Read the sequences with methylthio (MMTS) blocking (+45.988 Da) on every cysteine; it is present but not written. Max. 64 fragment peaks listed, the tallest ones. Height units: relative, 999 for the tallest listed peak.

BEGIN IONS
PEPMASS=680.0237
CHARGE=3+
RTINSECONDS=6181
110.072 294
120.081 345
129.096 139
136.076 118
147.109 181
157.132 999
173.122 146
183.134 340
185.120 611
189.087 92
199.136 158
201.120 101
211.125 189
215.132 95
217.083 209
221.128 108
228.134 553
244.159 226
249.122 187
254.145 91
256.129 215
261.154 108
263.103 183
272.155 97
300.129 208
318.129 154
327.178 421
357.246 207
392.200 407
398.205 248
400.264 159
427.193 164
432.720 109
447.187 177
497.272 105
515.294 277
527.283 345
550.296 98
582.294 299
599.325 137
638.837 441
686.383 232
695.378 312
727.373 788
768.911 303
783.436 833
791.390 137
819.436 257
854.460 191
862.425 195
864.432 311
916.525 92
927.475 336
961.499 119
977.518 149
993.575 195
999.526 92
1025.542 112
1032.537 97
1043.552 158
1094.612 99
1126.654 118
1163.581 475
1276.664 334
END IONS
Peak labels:
y(3) +RPK	400.264
y(4) +D	515.294
y(6) +PD	727.373
y(7) +H	864.432
y(7) 2+	432.720
y(8) +L	977.518
y(10) +GE	1163.581
y(10) 2+	582.294
y(11) +I	1276.664
y(11) 2+	638.837
y(12) 2+ +I	695.378
y(13) 2+ +F	768.911
y(14) 2+ +T	819.436
y(16) 2+ +SE	927.475
a(2)	157.132
internal SE-CO	189.087
internal SE	217.083
internal TF-CO	221.128
internal TF	249.122
internal SET	318.129
immonium H	110.072
immonium F	120.081
Assignment: ALSETFIIGELHPDDRPK (99%)
PTMs: none
Elemental formula: C91H144N24O29
Precursor mass error: -1.9 ppm
Intensity explained: 44%
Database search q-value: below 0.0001
Protein match: Cytochrome b5 (CYB5A, P00174)
Residues: 79-96
Protein's organism: Gallus gallus
Observed mass: 2037.049 Da

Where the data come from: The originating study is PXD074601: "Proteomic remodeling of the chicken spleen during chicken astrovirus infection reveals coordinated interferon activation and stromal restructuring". Sample from Gallus gallus. Conditions of this sample: strain: specific-pathogen-free White Leghorn; material: spleen; time: 4 days post-infection. The proteins underwent trypsin digestion. Data acquired on Q Exactive.